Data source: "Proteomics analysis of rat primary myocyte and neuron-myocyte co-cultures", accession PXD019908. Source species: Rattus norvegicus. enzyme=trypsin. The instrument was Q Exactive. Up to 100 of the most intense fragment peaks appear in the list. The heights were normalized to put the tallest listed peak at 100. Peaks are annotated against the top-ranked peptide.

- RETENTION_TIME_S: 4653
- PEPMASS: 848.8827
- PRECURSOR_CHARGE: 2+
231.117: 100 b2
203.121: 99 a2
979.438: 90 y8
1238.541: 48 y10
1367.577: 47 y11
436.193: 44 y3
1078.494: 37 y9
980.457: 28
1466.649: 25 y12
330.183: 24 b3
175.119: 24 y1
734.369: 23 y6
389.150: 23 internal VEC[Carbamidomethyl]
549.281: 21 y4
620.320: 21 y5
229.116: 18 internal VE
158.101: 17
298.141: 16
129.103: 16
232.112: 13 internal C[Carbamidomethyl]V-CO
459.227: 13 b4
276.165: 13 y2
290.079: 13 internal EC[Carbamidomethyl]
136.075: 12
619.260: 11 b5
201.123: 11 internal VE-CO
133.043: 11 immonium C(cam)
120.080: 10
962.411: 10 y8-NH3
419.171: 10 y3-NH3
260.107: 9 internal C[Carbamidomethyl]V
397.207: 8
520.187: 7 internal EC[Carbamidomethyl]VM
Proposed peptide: MVVEC[Carbamidomethyl]VMNNAIC[Carbamidomethyl]TR
ID confidence: 0.99
Modified residues: carbamidomethylation on C5 and carbamidomethylation on C12 | Calculated mass: 1695.7565 Da | Share of listed intensity explained: 88% | Bonds covered: 11 of 13 | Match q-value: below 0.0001 | Protein: Fatty acid-binding protein 5 (Fabp5, P55053) | Taxon: Rattus norvegicus | Neutral mass: 1695.751 Da | Order not shown by the fragments: M1-V2, M7-N8